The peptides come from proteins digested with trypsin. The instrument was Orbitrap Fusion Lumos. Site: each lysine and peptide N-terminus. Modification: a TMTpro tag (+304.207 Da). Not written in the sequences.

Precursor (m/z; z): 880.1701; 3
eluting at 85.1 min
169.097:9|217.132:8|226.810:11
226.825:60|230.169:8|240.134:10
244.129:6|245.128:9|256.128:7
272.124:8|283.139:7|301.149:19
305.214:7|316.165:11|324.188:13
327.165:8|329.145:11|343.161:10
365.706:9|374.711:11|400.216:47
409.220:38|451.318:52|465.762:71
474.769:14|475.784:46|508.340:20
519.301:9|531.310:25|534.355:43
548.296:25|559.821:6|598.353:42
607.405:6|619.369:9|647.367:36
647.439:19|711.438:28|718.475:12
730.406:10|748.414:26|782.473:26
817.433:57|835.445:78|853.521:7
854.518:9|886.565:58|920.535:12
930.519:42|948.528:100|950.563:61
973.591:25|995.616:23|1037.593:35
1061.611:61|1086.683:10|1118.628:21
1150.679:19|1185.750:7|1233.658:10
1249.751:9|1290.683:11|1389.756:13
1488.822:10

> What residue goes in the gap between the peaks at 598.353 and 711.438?
The gap is 113.085, which matches leucine or isoleucine (L/I), residue mass 113.084.

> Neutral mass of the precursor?
The neutral mass is 2637.488 Da, from (m/z − 1.00728) × 3.

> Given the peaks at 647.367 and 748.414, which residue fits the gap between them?
The residue mass of threonine (T) is 101.048, which matches the gap of 101.047.

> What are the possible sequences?
ENVTSIIGN(+0.98)GVVLSPAALM(+15.99)K
Confidence in the match: 0.98
Close rivals: nothing close

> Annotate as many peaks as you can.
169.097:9 [PA internal]|217.132:8 [n/a]|226.810:11 [n/a]
226.825:60 [n/a]|230.169:8 [n/a]|240.134:10 [PAA internal]
244.129:6 [n/a]|245.128:9 [n/a]|256.128:7 [SPA internal]
272.124:8 [N(+0.98)GV internal]|283.139:7 [n/a]|301.149:19 [n/a]
305.214:7 [whole tag]|316.165:11 [n/a]|324.188:13 [n/a]
327.165:8 [SPAA internal]|329.145:11 [GN(+0.98)GV internal]|343.161:10 [IGN(+0.98)G internal]
365.706:9 [n/a]|374.711:11 [n/a]|400.216:47 [n/a]
409.220:38 [n/a]|451.318:52 [y1]|465.762:71 [n/a]
474.769:14 [n/a]|475.784:46 [y6^2+]|508.340:20 [n/a]
519.301:9 [y7^2+]|531.310:25 [n/a]|534.355:43 [y2-64]
548.296:25 [b2]|559.821:6 [n/a]|598.353:42 [y2]
607.405:6 [n/a]|619.369:9 [a3]|647.367:36 [b3]
647.439:19 [y3-64]|711.438:28 [y3]|718.475:12 [y4-64]
730.406:10 [b4-18]|748.414:26 [b4]|782.473:26 [y4]
817.433:57 [b5-18]|835.445:78 [b5]|853.521:7 [n/a]
854.518:9 [n/a]|886.565:58 [y6-64]|920.535:12 [a6]
930.519:42 [b6-18]|948.528:100 [b6]|950.563:61 [y6]
973.591:25 [y7-64]|995.616:23 [n/a]|1037.593:35 [y7]
1061.611:61 [b7]|1086.683:10 [y8-64]|1118.628:21 [b8]
1150.679:19 [y8]|1185.750:7 [y9-64]|1233.658:10 [b9]
1249.751:9 [y9]|1290.683:11 [b10]|1389.756:13 [b11]
1488.822:10 [b12]

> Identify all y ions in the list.
y1, y2, y3, y4, y6, y7, y8 and y9.

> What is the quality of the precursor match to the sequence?
The expected m/z is 880.1709, making the error -0.9 ppm.

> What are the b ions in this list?
b2, b3, b4, b5, b6, b7, b8, b9, b10, b11 and b12.

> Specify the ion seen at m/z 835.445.
The ion observed at m/z 835.445 is b5. It represents the first 5 residues (ENVTS), charge 1+.